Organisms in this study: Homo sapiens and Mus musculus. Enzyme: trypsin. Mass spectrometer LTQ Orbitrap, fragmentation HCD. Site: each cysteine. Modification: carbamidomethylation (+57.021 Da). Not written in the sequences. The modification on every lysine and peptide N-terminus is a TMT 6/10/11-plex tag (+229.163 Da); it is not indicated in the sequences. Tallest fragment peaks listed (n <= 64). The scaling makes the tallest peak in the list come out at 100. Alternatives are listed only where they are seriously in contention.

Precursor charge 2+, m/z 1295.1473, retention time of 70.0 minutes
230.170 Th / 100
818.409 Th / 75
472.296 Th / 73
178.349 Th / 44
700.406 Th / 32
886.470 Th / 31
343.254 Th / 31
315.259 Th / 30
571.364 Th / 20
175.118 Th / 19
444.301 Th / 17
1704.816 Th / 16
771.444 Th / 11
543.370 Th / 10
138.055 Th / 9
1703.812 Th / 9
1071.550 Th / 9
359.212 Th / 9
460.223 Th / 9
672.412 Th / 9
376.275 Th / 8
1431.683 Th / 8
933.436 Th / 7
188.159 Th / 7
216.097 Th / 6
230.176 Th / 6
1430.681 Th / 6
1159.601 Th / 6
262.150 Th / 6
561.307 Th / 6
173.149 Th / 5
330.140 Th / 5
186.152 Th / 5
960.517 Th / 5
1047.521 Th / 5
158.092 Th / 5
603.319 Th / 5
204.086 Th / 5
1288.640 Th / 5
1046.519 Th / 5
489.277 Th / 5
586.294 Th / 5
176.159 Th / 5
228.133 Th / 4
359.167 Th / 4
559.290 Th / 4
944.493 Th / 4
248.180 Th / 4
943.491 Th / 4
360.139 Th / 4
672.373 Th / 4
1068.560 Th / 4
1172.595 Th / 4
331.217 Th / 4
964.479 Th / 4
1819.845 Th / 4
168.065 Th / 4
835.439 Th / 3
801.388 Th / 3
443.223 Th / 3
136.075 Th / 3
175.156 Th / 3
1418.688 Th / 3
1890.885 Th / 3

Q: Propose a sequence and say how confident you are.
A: IEVEADGQTEEILDSQNLNSR (0.99)

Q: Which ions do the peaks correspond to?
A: 158.092 y1-NH3, 175.118 y1, 216.097 int(SQ), 228.133 int(NL), 230.170 cleaved tag, 262.150 y2, 315.259 a1, 330.140 int(SQN), 343.254 b1, 359.167 y3-NH3, 360.139 int(TEE), 443.223 int(SQNL), 444.301 a2, 472.296 b2, 489.277 y4, 543.370 a3, 571.364 b3, 586.294 y5-NH3, 603.319 y5, 672.412 a4, 700.406 b4, 771.444 b5, 801.388 y7-NH3, 818.409 y7, 886.470 b6, 933.436 y8, 943.491 b7, 944.493 b7 isotope, 1046.519 y9, 1047.521 y9 isotope, 1071.550 b8, 1159.601 y10, 1172.595 b9, 1288.640 y11, 1430.681 b11, 1431.683 b11 isotope, 1703.812 y15, 1704.816 y15 isotope

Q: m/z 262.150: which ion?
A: Assignment for m/z 262.150: y2, i.e. the last 2 residues (SR), charge 1+.

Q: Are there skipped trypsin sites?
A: No missed sites.

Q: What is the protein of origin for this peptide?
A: Eukaryotic translation initiation factor 4 gamma 3 (EIF4G3, O43432, Homo sapiens), residues 473 to 493.